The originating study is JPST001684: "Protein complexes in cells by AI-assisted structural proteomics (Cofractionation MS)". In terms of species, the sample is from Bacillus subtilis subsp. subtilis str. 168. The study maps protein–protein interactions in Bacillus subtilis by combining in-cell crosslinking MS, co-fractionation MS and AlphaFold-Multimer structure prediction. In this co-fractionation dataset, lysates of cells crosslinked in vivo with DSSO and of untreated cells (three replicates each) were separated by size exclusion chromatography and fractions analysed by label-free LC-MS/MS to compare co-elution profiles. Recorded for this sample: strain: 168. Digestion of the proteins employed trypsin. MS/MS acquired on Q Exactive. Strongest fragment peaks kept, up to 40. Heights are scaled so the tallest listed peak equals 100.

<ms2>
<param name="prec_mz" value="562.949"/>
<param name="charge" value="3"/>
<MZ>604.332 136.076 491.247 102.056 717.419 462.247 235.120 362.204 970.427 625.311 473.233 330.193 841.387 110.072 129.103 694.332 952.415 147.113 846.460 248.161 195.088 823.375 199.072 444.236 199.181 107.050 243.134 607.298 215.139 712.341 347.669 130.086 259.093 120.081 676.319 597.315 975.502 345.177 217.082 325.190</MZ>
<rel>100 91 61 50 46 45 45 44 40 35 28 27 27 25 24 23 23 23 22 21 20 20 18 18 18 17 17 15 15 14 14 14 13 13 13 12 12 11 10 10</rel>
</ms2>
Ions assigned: Imm-E (102.056), Imm-H (110.072), y1-H2O+ (129.103), y1-NH3+ (130.086), Imm-Y (136.076), y1+ (147.113), int. SE-H2O (199.072), int. EL-CO (215.139), int. SE (217.082), b2+ (235.120), int. EL (243.134), y2+ (248.161), int. EE (259.093), int. PIN (325.190), b3-H2O+ (330.193), y3-NH3+ (345.177), b6-H2O++ (347.669), y3+ (362.204), b4-H2O+ (444.236), b4+ (462.247), y4-H2O+ (473.233), y4+ (491.247), a5+ (597.315), y5+ (604.332), b5-H2O+ (607.298), b5+ (625.311), b6-H2O+ (694.332), b6+ (712.341), y6+ (717.419), b7-H2O+ (823.375), b7+ (841.387), y7+ (846.460), b8-H2O+ (952.415), b8+ (970.427), y8+ (975.502)
Top candidate: HPINYSEELLENTK - 0.99
Mods: none | Bonds covered: 11 of 13 | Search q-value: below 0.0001 | Protein match: Cysteine--tRNA ligase (cysS, Q06752) | Protein positions: 300-313 | Protein's organism: Bacillus subtilis | Stretches of unproven order: H1-P2, I3-N4